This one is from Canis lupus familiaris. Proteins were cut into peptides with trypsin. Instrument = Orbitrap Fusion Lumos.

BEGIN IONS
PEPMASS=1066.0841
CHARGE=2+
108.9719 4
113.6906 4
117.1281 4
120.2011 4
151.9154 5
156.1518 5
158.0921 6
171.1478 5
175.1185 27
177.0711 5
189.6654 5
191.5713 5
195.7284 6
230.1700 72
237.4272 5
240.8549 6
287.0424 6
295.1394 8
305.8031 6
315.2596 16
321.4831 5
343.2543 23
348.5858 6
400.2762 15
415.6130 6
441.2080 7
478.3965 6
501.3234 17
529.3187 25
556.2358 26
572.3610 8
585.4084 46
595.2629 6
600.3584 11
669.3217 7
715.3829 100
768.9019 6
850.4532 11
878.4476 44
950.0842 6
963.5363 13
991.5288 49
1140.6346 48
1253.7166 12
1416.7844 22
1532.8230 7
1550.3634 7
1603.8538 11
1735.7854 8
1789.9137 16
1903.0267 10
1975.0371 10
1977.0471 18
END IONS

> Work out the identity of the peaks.
158.09 -> y(1)-NH3 | 175.12 -> y(1) | 230.17 -> tag ion | 315.26 -> a(1) | 343.25 -> b(1) | 400.28 -> b(2) | 441.21 -> internal PSQQ | 501.32 -> a(3) | 529.32 -> b(3) | 556.24 -> internal PSQQD | 572.36 -> a(4) | 585.41 -> y(5) | 600.36 -> b(4) | 669.32 -> internal PSQQDI | 715.38 -> b(5) | 850.45 -> a(6) | 878.45 -> b(6) | 963.54 -> a(7) | 991.53 -> b(7) | 1140.63 -> y(10) | 1253.72 -> y(11) | 1416.78 -> y(12)

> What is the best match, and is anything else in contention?
(+229.16)-LGEADYIPSQQDILLAR
Est. probability: 99%

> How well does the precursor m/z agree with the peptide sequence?
Since the calculated m/z is 1066.0835, the error works out to +0.6 ppm.

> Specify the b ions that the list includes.
b1, b2, b3, b4, b5, b6 and b7.